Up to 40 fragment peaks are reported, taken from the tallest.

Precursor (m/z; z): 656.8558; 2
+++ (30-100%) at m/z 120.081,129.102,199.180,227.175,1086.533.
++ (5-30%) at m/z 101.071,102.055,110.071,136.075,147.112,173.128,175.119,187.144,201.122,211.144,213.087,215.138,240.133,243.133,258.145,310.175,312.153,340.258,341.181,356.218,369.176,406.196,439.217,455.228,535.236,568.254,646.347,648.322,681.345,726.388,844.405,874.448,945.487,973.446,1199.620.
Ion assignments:
y2+: 310.175
y3+: 439.217
y4+: 568.254
y5+: 681.345
y6+: 844.405
y7+: 973.446
y8+: 1086.533
y9+: 1199.620
b2+: 227.175
b3+: 340.258
a2+: 199.180
int(LE-CO): 215.138
int(EK-H2O): 240.133
int(LE): 243.133
int(EK): 258.145
int(LLE): 356.218
int(LEY): 406.196
int(EYLE): 535.236
imm E: 102.055
imm Y: 136.075
First choice: LLLEYLEEKY
Reliability: 99%
Theoretical neutral mass: 1311.6962 Da | Backbone bonds with an ion: 8 of 9 | Species: Schistosoma japonicum | Order not shown by the fragments: K9-Y10

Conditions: The sample material stems from Homo sapiens. Enzymatic digestion was performed using trypsin. Mass spectrometer: Q Exactive. Fragmentation method: HCD.